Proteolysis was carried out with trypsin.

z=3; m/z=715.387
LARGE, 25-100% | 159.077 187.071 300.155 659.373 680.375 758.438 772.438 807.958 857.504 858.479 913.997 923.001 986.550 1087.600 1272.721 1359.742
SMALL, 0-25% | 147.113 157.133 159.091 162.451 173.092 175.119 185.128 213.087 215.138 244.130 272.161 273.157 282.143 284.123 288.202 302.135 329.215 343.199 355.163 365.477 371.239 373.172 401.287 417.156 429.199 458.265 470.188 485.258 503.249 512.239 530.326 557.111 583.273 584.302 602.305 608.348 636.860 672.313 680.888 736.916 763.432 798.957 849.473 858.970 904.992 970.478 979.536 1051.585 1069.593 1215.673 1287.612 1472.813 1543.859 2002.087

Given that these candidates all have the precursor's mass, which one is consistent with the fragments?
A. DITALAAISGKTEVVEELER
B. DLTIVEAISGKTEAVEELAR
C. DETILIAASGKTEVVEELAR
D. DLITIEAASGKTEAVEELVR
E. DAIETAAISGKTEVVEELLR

Which one? E, DAIETAAISGKTEVVEELLR.

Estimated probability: 0.99
Peaks accounted for:
157.13,internal AI-CO
159.08,a2+
173.09,internal TA
175.12,y1+
185.13,internal AI
187.07,b2+
244.13,internal TAA
272.16,a3+
273.16,internal SGK
282.14,b3-H2O+
284.12,internal ETA-H2O
288.20,y2+
300.16,b3+
302.14,internal ETA
343.20,internal AAIS
373.17,internal ETAA
401.29,y3+
429.20,b4+
485.26,y8-NH3++
512.24,b5-H2O+
530.33,y4+
583.27,b6-H2O+
608.35,y10++
636.86,y11++
659.37,y5+
672.31,b7+
680.38,y12++
736.92,y13++
758.44,y6+
763.43,y14-H2O++
772.44,y14++
798.96,y15-H2O++
807.96,y15++
849.47,y16-H2O++
857.50,y7+
858.48,y16++
914.00,y17-H2O++
923.00,y17++
979.54,y18++
986.55,y8+
1069.59,y9-H2O+
1087.60,y9+
1215.67,y10+
1272.72,y11+
1359.74,y12+
1472.81,y13+
1543.86,y14+